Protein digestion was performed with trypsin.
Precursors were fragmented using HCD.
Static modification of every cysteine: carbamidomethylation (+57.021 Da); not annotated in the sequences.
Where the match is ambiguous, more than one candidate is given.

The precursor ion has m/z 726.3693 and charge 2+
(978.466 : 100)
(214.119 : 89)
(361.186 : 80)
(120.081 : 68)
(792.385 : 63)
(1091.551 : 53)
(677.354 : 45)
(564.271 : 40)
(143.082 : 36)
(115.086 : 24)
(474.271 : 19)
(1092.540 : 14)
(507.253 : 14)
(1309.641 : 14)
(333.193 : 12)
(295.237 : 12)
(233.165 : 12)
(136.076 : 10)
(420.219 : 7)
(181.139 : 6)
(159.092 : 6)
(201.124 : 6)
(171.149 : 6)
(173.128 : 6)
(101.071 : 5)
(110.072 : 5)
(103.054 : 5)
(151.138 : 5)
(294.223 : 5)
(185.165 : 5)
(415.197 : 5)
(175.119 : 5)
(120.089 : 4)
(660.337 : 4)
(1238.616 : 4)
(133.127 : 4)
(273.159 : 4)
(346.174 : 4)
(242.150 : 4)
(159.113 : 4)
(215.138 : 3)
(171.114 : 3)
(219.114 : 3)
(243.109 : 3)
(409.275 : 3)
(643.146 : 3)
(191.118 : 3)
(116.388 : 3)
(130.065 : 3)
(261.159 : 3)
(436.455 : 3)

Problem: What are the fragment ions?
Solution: 175.119: y1+; 420.219: y4+; 507.253: y5+; 564.271: y6+; 677.354: y7+; 792.385: y8+; 978.466: y9+; 1091.551: y10+; 1238.616: y11+; 1309.641: y12+; 143.082: b1+; 214.119: b2+; 361.186: b3+; 474.271: b4+; 346.174: y3-NH3+; 115.086: a1+; 333.193: a3+; 171.114: internal-LG; 191.118: internal-AF-CO; 219.114: internal-AF; 233.165: internal-FL-CO; 261.159: internal-FL; 415.197: internal-LWD; 120.081: immonium F; 159.092: immonium W

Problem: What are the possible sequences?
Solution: {"(carb)-VAFLWDLGSGSTR": 0.99}